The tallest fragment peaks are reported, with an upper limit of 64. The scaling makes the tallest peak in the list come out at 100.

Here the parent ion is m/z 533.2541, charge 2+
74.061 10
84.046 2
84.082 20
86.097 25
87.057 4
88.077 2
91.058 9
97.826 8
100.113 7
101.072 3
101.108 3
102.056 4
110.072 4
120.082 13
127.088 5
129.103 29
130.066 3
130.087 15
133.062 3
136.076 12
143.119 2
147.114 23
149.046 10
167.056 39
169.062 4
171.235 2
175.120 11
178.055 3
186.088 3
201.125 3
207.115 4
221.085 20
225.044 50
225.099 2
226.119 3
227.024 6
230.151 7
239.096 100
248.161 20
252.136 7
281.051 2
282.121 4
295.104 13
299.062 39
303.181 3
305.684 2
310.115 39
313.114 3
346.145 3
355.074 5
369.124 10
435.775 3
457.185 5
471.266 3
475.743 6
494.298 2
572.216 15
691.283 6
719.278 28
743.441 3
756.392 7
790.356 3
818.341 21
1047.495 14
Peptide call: DH[Carbamidomethyl]FDFVTK (more likely than not)
Observed mass: 1064.494 Da
Interpreted peaks: 74.061 -> immonium T, 84.082 -> immonium K-NH3, 101.108 -> immonium K, 110.072 -> immonium H, 120.082 -> immonium F, 129.103 -> y1-H2O+, 130.087 -> y1-NH3+, 147.114 -> y1+, 230.151 -> y2-H2O+, 248.161 -> y2+, 282.121 -> a2+, 310.115 -> b2+, 457.185 -> b3+, 475.743 -> y7++, 494.298 -> y4+, 572.216 -> b4+, 691.283 -> a5+, 719.278 -> b5+, 756.392 -> y6+, 790.356 -> a6+, 818.341 -> b6+

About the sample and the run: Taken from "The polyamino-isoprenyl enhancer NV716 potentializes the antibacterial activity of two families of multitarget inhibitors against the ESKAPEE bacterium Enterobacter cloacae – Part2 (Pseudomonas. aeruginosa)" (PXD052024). Sample origin: Pseudomonas aeruginosa BWHPSA046. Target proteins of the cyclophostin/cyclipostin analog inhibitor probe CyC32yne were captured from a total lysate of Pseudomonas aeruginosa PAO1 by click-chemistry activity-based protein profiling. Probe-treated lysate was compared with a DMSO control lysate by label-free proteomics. The sample: strain: PAO1; material: total cell lysate; extract: streptavidin enrichment of desthiobiotin-clicked proteins. Digested with trypsin. MS/MS acquired on Q Exactive Plus. Peaks come from MaxQuant's processed lists, in which most multiply charged fragments are given as 1+.